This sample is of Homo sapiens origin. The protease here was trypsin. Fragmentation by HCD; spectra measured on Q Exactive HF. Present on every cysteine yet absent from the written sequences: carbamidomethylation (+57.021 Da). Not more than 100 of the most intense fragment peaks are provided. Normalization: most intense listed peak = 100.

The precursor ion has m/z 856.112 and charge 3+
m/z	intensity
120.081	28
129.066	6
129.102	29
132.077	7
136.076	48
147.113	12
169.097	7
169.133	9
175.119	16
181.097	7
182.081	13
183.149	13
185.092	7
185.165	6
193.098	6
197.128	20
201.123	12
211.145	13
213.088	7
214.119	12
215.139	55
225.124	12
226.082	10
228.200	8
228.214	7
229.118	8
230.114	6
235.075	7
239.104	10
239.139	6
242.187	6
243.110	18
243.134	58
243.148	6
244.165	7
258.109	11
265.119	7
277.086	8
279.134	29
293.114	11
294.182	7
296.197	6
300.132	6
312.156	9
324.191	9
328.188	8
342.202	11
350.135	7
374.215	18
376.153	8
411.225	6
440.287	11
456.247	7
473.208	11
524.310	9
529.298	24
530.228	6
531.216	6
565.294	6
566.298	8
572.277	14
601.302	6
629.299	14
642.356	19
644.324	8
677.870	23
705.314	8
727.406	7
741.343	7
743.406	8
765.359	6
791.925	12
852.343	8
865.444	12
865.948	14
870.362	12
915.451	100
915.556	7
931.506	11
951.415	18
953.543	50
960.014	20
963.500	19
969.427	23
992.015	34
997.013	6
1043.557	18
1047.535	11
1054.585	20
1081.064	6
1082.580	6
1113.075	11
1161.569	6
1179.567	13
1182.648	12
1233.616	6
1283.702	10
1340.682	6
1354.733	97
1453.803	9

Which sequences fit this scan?
1) ELVNQGPVM(ox)EVPTLKPLSEDQAR, 99%

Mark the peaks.
169.133 is internal PV-CO | 175.119 is y1 | 183.149 is internal PL-CO | 197.128 is internal PV | 201.123 is internal LS | 211.145 is internal PL | 214.119 is internal VN | 215.139 is a2 | 225.124 is b2-H2O | 229.118 is internal EV | 242.187 is internal LK | 243.110 is internal NQ | 243.134 is b2 | 277.086 is internal M(ox)E | 300.132 is internal NQG | 324.191 is b3-H2O | 342.202 is b3 | 374.215 is y3 | 376.153 is internal VM(ox)E | 440.287 is internal PTLK | 456.247 is b4 | 473.208 is internal PVM(ox)E | 566.298 is b5-H2O | 572.277 is internal PVM(ox)EV | 677.870 is y12(2+) | 705.314 is y6 | 727.406 is y13(2+) | 791.925 is y14(2+) | 865.444 is y15(2+) | 865.948 is y15(2+) M+1 | 915.451 is y8 | 931.506 is b17(2+) | 960.014 is y18-CH4SO(2+) | 963.500 is y17(2+) | 992.015 is y18(2+) | 1043.557 is y9 | 1047.535 is y19-NH3(2+) | 1081.064 is y20-CH4SO(2+) | 1113.075 is y20(2+) | 1354.733 is y12 | 1453.803 is y13